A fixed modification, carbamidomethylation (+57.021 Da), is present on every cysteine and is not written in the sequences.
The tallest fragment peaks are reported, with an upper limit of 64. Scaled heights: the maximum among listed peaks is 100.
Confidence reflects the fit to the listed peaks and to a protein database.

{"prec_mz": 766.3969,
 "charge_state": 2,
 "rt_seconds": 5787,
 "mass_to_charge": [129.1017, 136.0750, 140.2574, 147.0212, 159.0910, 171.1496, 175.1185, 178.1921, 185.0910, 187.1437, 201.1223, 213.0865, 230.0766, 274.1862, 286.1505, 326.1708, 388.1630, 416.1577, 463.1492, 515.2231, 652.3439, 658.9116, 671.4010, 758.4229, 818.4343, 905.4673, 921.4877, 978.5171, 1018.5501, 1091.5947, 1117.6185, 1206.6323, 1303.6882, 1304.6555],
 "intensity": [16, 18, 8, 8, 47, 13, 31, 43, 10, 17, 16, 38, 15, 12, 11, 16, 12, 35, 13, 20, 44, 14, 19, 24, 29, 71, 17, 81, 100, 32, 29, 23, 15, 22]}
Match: IDPDLGYSFLHVR (secure, 99%)
PTMs: none | Elemental formula: C71H106N18O20 | Matched intensity: 38% | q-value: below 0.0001 | Protein: Frizzled-3 (FZD3, Q9NPG1) | Location: 171-183 | Organism: Homo sapiens | Observed mass: 1530.779 Da | Order not fixed by the main ion series: I1-D2, F9-H11
Interpreted peaks:
mz,ion
136.0750,imm Y
175.1185,y1
201.1223,a2
274.1862,y2
326.1708,b3
652.3439,y11^2
671.4010,y5
758.4229,y6
921.4877,y7
978.5171,y8
1091.5947,y9
1206.6323,y10
1303.6882,y11
Probable second peptide in the scan: DNWVLSSEISQVR/2 at m/z 766.89, with b2 230.0766, b3 416.1577, b4 515.2231, y7 818.4343, y8 905.4673, y9 1018.5501, y10 1117.6185

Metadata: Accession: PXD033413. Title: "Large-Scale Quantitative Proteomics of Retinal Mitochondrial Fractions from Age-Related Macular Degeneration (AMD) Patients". In terms of species, the sample is from Homo sapiens. Conditions of this sample: material: retinal pigment epithelium, organelle-enriched fraction; clinical group: early AMD (Minnesota Grading System stage 2). Peptides were produced with trypsin as the protease. Source instrument: Orbitrap Fusion Lumos.